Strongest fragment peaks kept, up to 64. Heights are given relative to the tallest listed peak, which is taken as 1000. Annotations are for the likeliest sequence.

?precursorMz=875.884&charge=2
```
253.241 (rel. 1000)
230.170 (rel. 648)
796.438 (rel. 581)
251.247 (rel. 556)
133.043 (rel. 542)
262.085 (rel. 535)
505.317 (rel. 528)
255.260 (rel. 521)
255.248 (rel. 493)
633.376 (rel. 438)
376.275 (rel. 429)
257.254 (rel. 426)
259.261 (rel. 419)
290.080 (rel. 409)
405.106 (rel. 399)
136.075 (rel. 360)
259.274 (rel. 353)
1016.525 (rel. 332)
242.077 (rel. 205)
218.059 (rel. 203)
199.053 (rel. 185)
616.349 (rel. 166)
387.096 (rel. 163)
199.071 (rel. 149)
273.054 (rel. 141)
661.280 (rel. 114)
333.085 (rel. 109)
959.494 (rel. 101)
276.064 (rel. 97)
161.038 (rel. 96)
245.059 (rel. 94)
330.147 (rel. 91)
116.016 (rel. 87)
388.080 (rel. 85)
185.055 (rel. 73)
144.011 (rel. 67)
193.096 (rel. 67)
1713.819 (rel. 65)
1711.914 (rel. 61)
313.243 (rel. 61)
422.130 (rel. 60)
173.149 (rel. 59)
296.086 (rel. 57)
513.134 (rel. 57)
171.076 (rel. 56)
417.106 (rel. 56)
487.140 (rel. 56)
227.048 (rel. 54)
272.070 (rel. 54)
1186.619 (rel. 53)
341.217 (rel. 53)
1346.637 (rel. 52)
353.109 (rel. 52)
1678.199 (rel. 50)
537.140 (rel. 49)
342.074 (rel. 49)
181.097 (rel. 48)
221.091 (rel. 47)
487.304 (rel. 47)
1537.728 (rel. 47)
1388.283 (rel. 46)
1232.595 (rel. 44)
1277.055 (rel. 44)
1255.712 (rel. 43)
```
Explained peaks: 376.275 [y1 +K(tmt)]; 505.317 [y2 +E]; 633.376 [y3 +Q]; 796.438 [y4 +Y]; 959.494 [y5 +Y]; 1016.525 [y6 +G]; 1186.619 [y8 +GL]; 290.080 [b2 +C(cam)E]; 405.106 [b3 +D]; 487.304 [y2-H2O]; 616.349 [y3-NH3]; 272.070 [b2-H2O]; 387.096 [b3-H2O]; 133.043 [a1]; 262.085 [a2]; 193.096 [internal GY-CO]; 218.059 [internal C(cam)G]; 221.091 [internal GY]; 276.064 [internal DC(cam)]; 333.085 [internal DC(cam)G]; 136.075 [imm(Y)]; 230.170 [whole tag]
Proposed peptide: C(cam)EDC(cam)GLGYYQEK(tmt) [0.99]
PTMs: carbamidomethylation on C1, carbamidomethylation on C4 and a TMT 6/10/11-plex tag on K12
Monoisotopic mass: 1749.7541 Da
Share of listed intensity explained: 50%
Bonds covered: 9 of 11
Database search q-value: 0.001
From protein: Uncharacterized protein (MGAL_10B058600, A0A8B6F3H4)
Observed mass: 1749.753 Da

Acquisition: The sample is from Mytilus galloprovincialis. Proteins were cut into peptides with trypsin. Tandem mass spectra were obtained on LTQ Orbitrap Elite.